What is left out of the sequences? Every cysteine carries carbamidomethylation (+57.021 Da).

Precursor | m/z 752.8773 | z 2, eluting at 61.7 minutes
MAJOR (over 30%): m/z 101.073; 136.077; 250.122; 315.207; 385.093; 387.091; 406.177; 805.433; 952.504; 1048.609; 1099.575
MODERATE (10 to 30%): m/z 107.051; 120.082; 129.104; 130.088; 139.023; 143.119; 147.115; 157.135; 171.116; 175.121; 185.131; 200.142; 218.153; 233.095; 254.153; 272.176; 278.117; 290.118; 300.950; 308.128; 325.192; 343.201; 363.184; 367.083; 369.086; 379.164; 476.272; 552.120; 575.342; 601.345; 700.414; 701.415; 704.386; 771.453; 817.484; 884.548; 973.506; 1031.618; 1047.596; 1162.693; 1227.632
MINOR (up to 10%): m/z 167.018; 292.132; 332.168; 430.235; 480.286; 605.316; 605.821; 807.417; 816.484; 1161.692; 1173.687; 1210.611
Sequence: NYQFFTEVLGMR
Est. probability: 99%
Also possible: n/a
Modifications: none
Chemical formula: C69H101N17O19S
Monoisotopic mass: 1503.7180 Da
Precursor mass error: +14.6 ppm
Intensity explained: 49%
Protein: Ring-cleaving dioxygenase (RAK27_01430, A0AAW9JY90)
Taxon: Carnobacterium maltaromaticum
Neutral mass: 1503.740 Da
Stretches of unproven order: N1-Y2, G10-M11
Assignments:
- 175.121: y1
- 363.184: y3
- 476.272: y4
- 575.342: y5
- 704.386: y6
- 805.433: y7
- 952.504: y8
- 1099.575: y9
- 1227.632: y10
- 278.117: b2
- 406.177: b3
- 1210.611: y10-NH3
- 605.316: y10-H2O++
- 250.122: a2
- 143.119: LG-CO internal
- 171.116: LG internal
- 292.132: YQ internal
- 101.073: imm Q
- 120.082: imm F
- 136.077: imm Y
- 605.821: y10-H2O++ isotope

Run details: Recorded for this sample: material: bacterial cells; medium: meat simulation medium; time: exponential growth phase. The peptides result from digestion with trypsin. Note that the data were acquired on Q Exactive HF-X with HCD fragmentation.